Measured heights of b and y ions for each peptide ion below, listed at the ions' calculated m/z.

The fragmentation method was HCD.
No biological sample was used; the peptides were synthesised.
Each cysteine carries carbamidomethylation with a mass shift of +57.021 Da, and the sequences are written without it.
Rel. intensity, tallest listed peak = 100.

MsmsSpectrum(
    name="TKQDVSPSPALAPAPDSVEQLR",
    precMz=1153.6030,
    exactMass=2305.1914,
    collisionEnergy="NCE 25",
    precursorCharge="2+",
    ions=[(175.119, 13, "y1"), (473.235, 14, "b4"), (572.304, 34, "b5"), (659.336, 55, "b6"), (731.405, 27, "y6"), (843.421, 27, "b8"), (943.484, 23, "y8"), (1011.511, 17, "b10"), (1039.032, 41, "y20^2+"), (1111.574, 100, "y10"), (1124.595, 29, "b11"), (1182.611, 44, "y11"), (1195.632, 74, "b12"), (1295.695, 15, "y12"), (1363.722, 23, "b14"), (1463.785, 36, "y14"), (1550.817, 12, "y15"), (1575.801, 18, "b16"), (1647.870, 67, "y16"), (1734.902, 50, "y17")]
)

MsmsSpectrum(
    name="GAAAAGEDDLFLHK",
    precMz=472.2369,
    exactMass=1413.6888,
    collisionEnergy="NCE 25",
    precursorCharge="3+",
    ions=[(129.066, 33, "b2"), (147.113, 11, "y1"), (200.103, 31, "b3"), (271.140, 12, "b4"), (284.172, 9, "y2"), (342.177, 4, "b5"), (386.721, 3, "y6^2+"), (397.256, 5, "y3"), (508.756, 5, "y8^2+"), (537.267, 50, "y9^2+"), (544.324, 10, "y4"), (572.785, 100, "y10^2+"), (608.304, 60, "y11^2+"), (643.822, 56, "y12^2+"), (657.408, 6, "y5"), (772.435, 7, "y6"), (887.462, 15, "y7"), (1016.505, 4, "y8"), (1073.526, 8, "y9"), (1144.563, 3, "y10")]
)

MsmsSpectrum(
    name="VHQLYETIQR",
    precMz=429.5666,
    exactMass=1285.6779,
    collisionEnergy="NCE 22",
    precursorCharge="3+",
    ions=[(152.092, 1, "y2^2+"), (175.119, 11, "y1"), (208.634, 8, "y3^2+"), (237.135, 15, "b2"), (239.642, 1, "b4^2+"), (259.158, 16, "y4^2+"), (303.178, 61, "y2"), (321.174, 6, "b5^2+"), (323.680, 1, "y5^2+"), (365.193, 25, "b3"), (385.695, 7, "b6^2+"), (405.211, 4, "y6^2+"), (416.262, 49, "y3"), (436.219, 8, "b7^2+"), (478.277, 82, "b4"), (517.309, 100, "y4"), (525.783, 1, "y8^2+"), (594.312, 1, "y9^2+"), (641.341, 38, "b5"), (646.352, 50, "y5"), (770.383, 20, "b6"), (809.415, 2, "y6"), (871.431, 8, "b7"), (984.515, 1, "b8")]
)

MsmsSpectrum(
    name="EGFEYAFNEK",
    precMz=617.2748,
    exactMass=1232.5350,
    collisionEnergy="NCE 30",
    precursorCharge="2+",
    ions=[(147.113, 27, "y1"), (187.071, 25, "b2"), (276.155, 13, "y2"), (334.140, 15, "b3"), (390.198, 28, "y3"), (524.243, 7, "y8^2+"), (537.267, 46, "y4"), (608.304, 94, "y5"), (771.367, 100, "y6"), (900.410, 44, "y7"), (1047.478, 7, "y8"), (1104.500, 10, "y9")]
)

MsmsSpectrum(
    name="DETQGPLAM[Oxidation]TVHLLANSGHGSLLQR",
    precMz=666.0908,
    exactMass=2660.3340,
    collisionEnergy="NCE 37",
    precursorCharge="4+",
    ions=[(175.119, 39, "y1"), (245.077, 100, "b2"), (346.124, 8, "b3"), (405.733, 20, "y7^2+"), (501.611, 9, "y14^3+"), (534.781, 8, "y10^2+"), (570.299, 25, "y11^2+"), (616.378, 11, "y5"), (626.841, 23, "y12^2+"), (641.007, 35, "y18^3+"), (673.399, 93, "y6"), (683.383, 25, "y13^2+"), (711.053, 22, "y20^3+"), (751.913, 48, "y14^2+"), (801.447, 8, "y15^2+"), (810.458, 25, "y7"), (851.971, 28, "y16^2+"), (867.480, 23, "y8"), (925.489, 10, "y17^2+"), (954.512, 31, "y9"), (961.007, 12, "y18^2+"), (1017.549, 8, "y19^2+"), (1068.554, 33, "y10"), (1139.592, 48, "y11"), (1252.676, 54, "y12"), (1365.760, 13, "y13"), (1502.819, 8, "y14")]
)

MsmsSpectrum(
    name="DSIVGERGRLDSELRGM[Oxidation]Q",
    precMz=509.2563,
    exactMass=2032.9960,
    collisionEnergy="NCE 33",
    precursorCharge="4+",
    ions=[(147.076, 49, "y1"), (203.066, 17, "b2"), (254.121, 1, "y4^2+"), (294.112, 2, "y2"), (316.150, 2, "b3"), (375.184, 2, "y6^2+"), (478.581, 3, "y12^3+"), (540.602, 28, "y14^3+"), (542.299, 4, "b10^2+"), (561.964, 5, "b15^3+"), (573.625, 100, "y15^3+"), (580.971, 5, "b16^3+"), (611.320, 74, "y16^3+"), (629.983, 13, "b17^3+"), (640.330, 18, "y17^3+"), (836.393, 4, "y7")]
)

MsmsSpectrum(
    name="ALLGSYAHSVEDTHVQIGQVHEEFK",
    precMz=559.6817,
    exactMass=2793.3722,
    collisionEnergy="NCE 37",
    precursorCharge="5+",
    ions=[(147.113, 59, "y1"), (185.128, 100, "b2"), (294.181, 72, "y2"), (345.166, 24, "y5^2+"), (394.701, 9, "y6^2+"), (423.224, 24, "y3"), (484.253, 11, "y12^3+"), (517.935, 10, "y13^3+"), (543.783, 7, "y9^2+"), (552.266, 48, "y4"), (556.278, 8, "y14^3+"), (599.292, 33, "y15^3+"), (689.325, 67, "y5"), (725.875, 8, "y12^2+"), (776.399, 16, "y13^2+"), (788.394, 21, "y6"), (791.393, 7, "b22^3+"), (833.913, 7, "y14^2+"), (834.407, 10, "b23^3+"), (898.434, 11, "y15^2+"), (900.457, 8, "b9"), (916.452, 9, "y7"), (973.474, 66, "y8"), (991.484, 14, "y17^2+"), (1086.558, 39, "y9"), (1214.616, 18, "y10"), (1313.685, 11, "y11")]
)

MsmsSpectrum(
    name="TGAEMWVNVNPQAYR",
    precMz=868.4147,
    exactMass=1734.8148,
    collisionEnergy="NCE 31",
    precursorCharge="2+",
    ions=[(159.076, 11, "b2"), (175.119, 12, "y1"), (230.114, 20, "b3"), (338.182, 7, "y2"), (359.156, 30, "b4"), (409.219, 7, "y3"), (490.197, 15, "b5"), (634.331, 46, "y5"), (676.276, 14, "b6"), (748.374, 47, "y6"), (775.344, 9, "b7"), (847.442, 25, "y7"), (961.485, 100, "y8"), (988.456, 4, "b9"), (1060.553, 85, "y9"), (1246.633, 64, "y10"), (1377.673, 19, "y11"), (1506.716, 4, "y12")]
)

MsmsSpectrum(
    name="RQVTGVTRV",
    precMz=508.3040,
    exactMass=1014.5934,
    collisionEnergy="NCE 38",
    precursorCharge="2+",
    ions=[(118.086, 11, "y1"), (243.145, 1, "b4^2+"), (274.187, 8, "y2"), (285.167, 12, "b2"), (316.690, 1, "y6^2+"), (321.190, 2, "b6^2+"), (366.224, 1, "y7^2+"), (371.714, 14, "b7^2+"), (375.235, 10, "y3"), (384.235, 13, "b3"), (449.764, 67, "b8^2+"), (474.303, 4, "y4"), (485.283, 18, "b4"), (531.325, 21, "y5"), (542.305, 74, "b5"), (632.373, 78, "y6"), (641.373, 100, "b6"), (731.441, 56, "y7"), (742.421, 56, "b7"), (859.500, 56, "y8")]
)

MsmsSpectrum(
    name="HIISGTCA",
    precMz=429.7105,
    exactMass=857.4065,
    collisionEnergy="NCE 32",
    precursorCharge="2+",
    ions=[(250.086, 61, "y2"), (251.150, 100, "b2"), (364.234, 52, "b3"), (451.266, 21, "b4"), (508.288, 37, "b5"), (609.336, 36, "b6")]
)

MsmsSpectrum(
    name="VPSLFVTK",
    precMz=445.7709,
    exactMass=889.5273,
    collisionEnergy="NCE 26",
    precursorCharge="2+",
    ions=[(147.113, 2, "y1"), (197.128, 5, "b2"), (248.160, 3, "y2"), (284.160, 1, "b3"), (347.229, 2, "y3"), (347.710, 1, "y6^2+"), (396.237, 100, "y7^2+"), (397.245, 2, "b4"), (494.297, 3, "y4"), (544.313, 2, "b5"), (607.381, 5, "y5"), (643.381, 1, "b6"), (694.413, 24, "y6"), (791.466, 25, "y7")]
)